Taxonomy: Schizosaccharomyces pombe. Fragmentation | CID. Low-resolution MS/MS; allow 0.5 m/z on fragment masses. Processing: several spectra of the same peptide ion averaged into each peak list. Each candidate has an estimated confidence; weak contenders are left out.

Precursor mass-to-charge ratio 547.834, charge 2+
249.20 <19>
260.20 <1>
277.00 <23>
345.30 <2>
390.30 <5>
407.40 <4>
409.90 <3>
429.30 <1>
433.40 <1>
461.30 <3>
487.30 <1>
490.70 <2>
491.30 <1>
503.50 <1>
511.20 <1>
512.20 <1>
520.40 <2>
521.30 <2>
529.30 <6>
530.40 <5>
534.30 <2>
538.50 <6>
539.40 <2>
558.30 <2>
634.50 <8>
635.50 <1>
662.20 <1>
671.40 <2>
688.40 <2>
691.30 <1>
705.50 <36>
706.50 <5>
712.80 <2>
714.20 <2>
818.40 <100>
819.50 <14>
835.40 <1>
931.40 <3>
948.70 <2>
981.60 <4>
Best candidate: LYIANLFLK - near certain, 99%
Modified residues: none | Matched intensity: 72% | Protein: Probable nucleolar complex protein 14 (nop14, O43051) | Location: 575-583 | Species: Schizosaccharomyces pombe
Assigned peaks:
a2	249.20
y3	407.40
y7(2+)	409.90
b4	461.30
y4	520.40
y5	634.50
y5 isotope	635.50
b6-NH3	671.40
y6	705.50
y6 isotope	706.50
y7	818.40
y7 isotope	819.50
b8	948.70
y8	981.60